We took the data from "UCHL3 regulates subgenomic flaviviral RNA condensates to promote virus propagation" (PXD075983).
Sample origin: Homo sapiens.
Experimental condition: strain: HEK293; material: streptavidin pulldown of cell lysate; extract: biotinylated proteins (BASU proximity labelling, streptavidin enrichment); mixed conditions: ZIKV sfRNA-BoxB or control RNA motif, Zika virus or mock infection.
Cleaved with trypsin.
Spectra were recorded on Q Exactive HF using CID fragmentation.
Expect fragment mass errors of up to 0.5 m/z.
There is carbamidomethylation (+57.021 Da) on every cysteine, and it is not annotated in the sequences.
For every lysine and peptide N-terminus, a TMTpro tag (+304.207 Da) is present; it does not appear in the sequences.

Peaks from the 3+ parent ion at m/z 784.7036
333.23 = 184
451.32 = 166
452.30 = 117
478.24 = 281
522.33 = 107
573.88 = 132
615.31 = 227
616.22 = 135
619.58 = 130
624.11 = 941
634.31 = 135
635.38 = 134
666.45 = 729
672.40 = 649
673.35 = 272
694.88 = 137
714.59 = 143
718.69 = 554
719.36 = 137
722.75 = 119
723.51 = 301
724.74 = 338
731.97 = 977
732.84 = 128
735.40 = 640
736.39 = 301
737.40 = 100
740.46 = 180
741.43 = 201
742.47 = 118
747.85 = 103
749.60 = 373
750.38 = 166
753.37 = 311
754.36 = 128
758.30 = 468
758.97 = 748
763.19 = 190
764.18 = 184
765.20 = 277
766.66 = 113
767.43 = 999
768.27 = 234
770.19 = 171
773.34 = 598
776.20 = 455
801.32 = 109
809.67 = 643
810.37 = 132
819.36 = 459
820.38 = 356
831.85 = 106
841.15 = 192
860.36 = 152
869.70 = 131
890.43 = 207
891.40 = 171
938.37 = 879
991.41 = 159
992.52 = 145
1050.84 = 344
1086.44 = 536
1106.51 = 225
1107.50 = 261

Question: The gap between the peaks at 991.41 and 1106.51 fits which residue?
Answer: The spacing of 115.10 matches aspartate (D), whose residue mass is 115.03.

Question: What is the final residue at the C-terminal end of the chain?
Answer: Tyrosine (Y)

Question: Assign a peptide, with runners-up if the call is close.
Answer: NTNTPNNWDTAFGHPQAY
Match confidence: confident, 99%
Other possibilities: none close

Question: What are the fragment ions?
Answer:
m/z 478.24: y4
m/z 615.31: y5
m/z 634.31: b3
m/z 672.40: y6
m/z 673.35: y6+i
m/z 731.97: b10²⁺
m/z 735.40: b4
m/z 736.39: b4+i
m/z 767.43: b11²⁺
m/z 809.67: y14²⁺
m/z 819.36: y7
m/z 841.15: b12²⁺
m/z 860.36: y15²⁺ or b13-H2O²⁺
m/z 869.70: b13²⁺
m/z 890.43: y8
m/z 938.37: b14²⁺
m/z 991.41: y9
m/z 1050.84: b16²⁺
m/z 1086.44: b17²⁺
m/z 1106.51: y10

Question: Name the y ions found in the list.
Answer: y4, y5, y6, y7, y8, y9, y10 and y14.